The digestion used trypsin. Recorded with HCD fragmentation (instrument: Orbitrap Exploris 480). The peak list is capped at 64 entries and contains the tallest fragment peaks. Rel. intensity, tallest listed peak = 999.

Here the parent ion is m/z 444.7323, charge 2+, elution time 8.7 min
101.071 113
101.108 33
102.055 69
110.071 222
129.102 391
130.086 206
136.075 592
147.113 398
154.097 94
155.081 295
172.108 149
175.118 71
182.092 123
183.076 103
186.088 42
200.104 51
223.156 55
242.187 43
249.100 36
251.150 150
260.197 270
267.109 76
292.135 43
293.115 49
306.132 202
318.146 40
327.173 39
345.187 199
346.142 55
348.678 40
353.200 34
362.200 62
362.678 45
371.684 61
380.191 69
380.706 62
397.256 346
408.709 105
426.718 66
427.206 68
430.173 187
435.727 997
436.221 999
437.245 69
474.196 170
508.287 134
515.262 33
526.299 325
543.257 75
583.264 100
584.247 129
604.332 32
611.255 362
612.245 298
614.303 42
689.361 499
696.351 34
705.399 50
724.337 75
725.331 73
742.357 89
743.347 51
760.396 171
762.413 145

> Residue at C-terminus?
That is lysine (K).

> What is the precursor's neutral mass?
The calculation (m/z − 1.00728) × 2 returns 887.450 Da.

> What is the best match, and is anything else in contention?
QAYEHLK - 0.99

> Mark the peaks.
101.071 a1; 101.108 Imm-K; 102.055 Imm-E; 110.071 Imm-H; 129.102 y1-H2O; 130.086 y1-NH3; 136.075 Imm-Y; 147.113 y1; 172.108 a2; 182.092 b2-H2O; 183.076 b2-NH3; 200.104 b2; 223.156 int HL-CO; 242.187 y2-H2O; 249.100 int EH-H2O; 251.150 int HL; 260.197 y2; 267.109 int EH; 293.115 int YE; 306.132 b5-H2O^2; 345.187 y5^2; 346.142 b3-NH3; 362.678 b6-H2O^2; 371.684 b6^2; 380.191 int EHL; 380.706 y6^2; 397.256 y3; 430.173 int YEH; 435.727 p-H2O^2; 436.221 p-NH3^2; 474.196 b4-H2O; 508.287 y4-H2O; 526.299 y4; 543.257 int YEHL; 611.255 b5-H2O; 612.245 b5-NH3; 689.361 y5; 724.337 b6-H2O; 725.331 b6-NH3; 742.357 b6; 760.396 y6

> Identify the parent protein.
6-phosphofructokinase (Amuc_0210, B2UMA5), residues 84 to 90.